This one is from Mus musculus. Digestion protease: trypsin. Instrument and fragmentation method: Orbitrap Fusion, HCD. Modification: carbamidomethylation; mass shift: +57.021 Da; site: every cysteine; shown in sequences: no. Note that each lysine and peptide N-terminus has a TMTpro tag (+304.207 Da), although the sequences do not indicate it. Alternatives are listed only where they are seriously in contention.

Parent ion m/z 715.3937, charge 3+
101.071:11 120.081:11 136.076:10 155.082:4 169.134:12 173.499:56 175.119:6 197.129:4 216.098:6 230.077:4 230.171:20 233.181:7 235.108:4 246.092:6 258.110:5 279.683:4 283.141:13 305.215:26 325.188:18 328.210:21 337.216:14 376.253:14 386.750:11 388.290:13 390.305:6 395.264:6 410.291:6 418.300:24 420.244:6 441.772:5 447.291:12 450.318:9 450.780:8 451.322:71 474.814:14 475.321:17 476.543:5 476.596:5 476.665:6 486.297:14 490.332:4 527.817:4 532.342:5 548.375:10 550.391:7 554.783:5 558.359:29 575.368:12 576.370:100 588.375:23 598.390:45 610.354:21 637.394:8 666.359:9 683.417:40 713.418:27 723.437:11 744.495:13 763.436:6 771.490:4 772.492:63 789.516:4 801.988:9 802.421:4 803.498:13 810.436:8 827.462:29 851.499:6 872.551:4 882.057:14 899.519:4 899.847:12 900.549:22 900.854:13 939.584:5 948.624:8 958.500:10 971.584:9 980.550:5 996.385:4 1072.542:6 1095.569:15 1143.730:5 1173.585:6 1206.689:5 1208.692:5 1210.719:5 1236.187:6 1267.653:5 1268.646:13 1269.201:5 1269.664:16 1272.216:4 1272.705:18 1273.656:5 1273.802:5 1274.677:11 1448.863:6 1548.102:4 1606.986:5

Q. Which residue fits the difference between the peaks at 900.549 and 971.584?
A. The gap is 71.035, which matches alanine (A), residue mass 71.037.

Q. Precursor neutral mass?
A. 2143.159 Da = 3 × (m/z − 1.00728).

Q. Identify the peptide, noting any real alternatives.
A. IGTPVQATNMNDFK
Estimated probability: 99%
Not ruled out: nothing close

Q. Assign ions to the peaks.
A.
* 576.370 = b3
* 451.322 = y1
* 772.492 = b5
* 598.390 = y2
* 827.462 = y4
* 558.359 = b3-H2O
* 713.418 = y3
* 305.215 = whole tag
* 418.300 = b1
* 900.549 = b6
* 325.188 = PVQ internal
* 475.321 = b2
* 744.495 = a5
* 101.071 = immonium Q
* 120.081 = immonium F
* 958.500 = y5
* 548.375 = a3
* 971.584 = b7
* 810.436 = y4-NH3
* 390.305 = a1
* 1072.542 = y6
* 1173.585 = y7
* 872.551 = a6

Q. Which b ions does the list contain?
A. b1, b2, b3, b5, b6 and b7.

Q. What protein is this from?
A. Thioredoxin-like protein 1 (Txnl1, Q8CDN6), residues 266 to 279.

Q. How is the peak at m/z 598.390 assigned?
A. Ion: y2. m/z: 598.390. Corresponds to the last 2 residues (FK), charge 1+.